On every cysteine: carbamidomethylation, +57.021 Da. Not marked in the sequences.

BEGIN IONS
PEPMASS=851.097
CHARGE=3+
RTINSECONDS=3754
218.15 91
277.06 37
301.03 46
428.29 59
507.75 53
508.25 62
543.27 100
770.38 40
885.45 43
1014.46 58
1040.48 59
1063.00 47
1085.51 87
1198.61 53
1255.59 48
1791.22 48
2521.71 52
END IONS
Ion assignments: 218.15 = y2 +AK; 428.29 = y4 +PL; 1040.48 = y9; 885.45 = b9; 507.75 = b10²⁺ +E; 1085.51 = b11 +A; 543.27 = b11²⁺; 1198.61 = b12 +L; 508.25 = b10²⁺ iso1
Peptide matches:
1. AGRVEAETAEALVLTHCEGEPLAK, 0.90
Formula: C108H179N31O38S
Theoretical neutral mass: 2550.2748 Da
Matched intensity: 62%
Bond coverage: 7 of 23
Species: Nitrospira moscoviensis

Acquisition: The sample analysed here came from Nitrospira moscoviensis. The sample: run type: fraction series; strain: M-1; genome: NZ_CP011801.1; material: cells; medium: NOB mineral salts medium with nitrite; setting: membrane bioreactor, steady state; extract: soluble protein fraction, high pH reversed-phase fractionated; fraction: high pH fraction 3. Digestion was done with trypsin. The experiment used Q Exactive as its mass spectrometer.